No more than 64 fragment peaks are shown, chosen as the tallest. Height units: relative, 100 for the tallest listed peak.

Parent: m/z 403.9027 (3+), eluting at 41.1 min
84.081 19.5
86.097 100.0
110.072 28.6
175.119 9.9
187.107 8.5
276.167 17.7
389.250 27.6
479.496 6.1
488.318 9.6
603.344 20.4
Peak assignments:
y1+ +R	175.119
y2+ +T	276.167
y3+ +L	389.250
y4+ +V	488.318
y5+ +D	603.344
imm(K-NH3)	84.081
imm(L/I)	86.097
imm(H)	110.072
Peptide call: KDHLLDVLTR (confidence 0.99)
Monoisotopic mass: 1208.6877 Da
Mass error: -1.2 ppm
Cleavages seen: 5 of 9
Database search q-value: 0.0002
Observed mass: 1208.686 Da

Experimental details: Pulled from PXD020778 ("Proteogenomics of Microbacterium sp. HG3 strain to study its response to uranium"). Sample: Microbacterium sp. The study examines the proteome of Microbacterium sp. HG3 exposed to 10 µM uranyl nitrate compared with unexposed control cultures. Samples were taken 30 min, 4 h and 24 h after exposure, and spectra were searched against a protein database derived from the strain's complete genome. Sample conditions: strain: HG3. The peptides come from proteins digested with trypsin. Spectrometer: Q Exactive HF.